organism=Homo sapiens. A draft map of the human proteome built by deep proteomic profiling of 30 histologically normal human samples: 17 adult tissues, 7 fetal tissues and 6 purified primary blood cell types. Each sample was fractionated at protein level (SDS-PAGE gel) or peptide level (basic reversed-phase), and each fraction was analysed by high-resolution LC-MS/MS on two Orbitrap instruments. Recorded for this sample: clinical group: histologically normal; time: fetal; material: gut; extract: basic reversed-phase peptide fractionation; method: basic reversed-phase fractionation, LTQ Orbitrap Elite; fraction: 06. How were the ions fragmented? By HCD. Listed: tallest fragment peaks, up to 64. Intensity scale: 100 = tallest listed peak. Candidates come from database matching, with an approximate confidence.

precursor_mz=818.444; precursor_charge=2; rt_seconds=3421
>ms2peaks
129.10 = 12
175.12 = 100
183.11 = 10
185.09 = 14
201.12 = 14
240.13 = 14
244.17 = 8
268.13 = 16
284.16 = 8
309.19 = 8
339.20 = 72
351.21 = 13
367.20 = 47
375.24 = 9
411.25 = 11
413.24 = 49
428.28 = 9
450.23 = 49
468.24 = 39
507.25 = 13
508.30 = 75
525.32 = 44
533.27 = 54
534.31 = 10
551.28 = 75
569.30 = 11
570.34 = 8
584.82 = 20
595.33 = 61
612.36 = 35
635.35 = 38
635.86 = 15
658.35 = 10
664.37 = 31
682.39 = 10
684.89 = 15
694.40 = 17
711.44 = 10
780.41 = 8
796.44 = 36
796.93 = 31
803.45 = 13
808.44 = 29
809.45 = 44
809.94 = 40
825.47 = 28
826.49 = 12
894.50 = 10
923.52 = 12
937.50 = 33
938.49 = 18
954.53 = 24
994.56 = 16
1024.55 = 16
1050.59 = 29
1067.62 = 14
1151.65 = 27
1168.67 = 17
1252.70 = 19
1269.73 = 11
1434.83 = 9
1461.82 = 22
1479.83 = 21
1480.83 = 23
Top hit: [Gln->pyro-Glu]-QGVVTTLENVSPPRR
Match probability: 0.99
Mods: cyclisation to pyroglutamate on the N-terminus
Formula: C70H118N22O23
Matched intensity: 61%
Bond coverage: 9 of 14
Taxon: Homo sapiens
Fragment matches: 175.12 = y(1), 551.28 = b(6)-H2O, 508.30 = y(4)-NH3, 339.20 = a(4), 595.33 = y(5)-NH3, 413.24 = y(7) 2+, 450.23 = b(5)-H2O, 367.20 = b(4), 525.32 = y(4), 809.94 = parent-NH3 2+, 468.24 = b(5), 635.35 = y(11) 2+, 612.36 = y(5), 664.37 = b(7)-H2O, 808.44 = y(7)-NH3, 825.47 = y(7), 584.82 = y(10) 2+, 694.40 = y(6)-NH3, 268.13 = b(3), 201.12 = VT internal, 185.09 = SP internal, 240.13 = a(3), 351.21 = PPR internal, 411.25 = y(3)-NH3, 569.30 = b(6), 534.31 = y(9) 2+, 183.11 = VT-H2O internal, 428.28 = y(3), 284.16 = VSP internal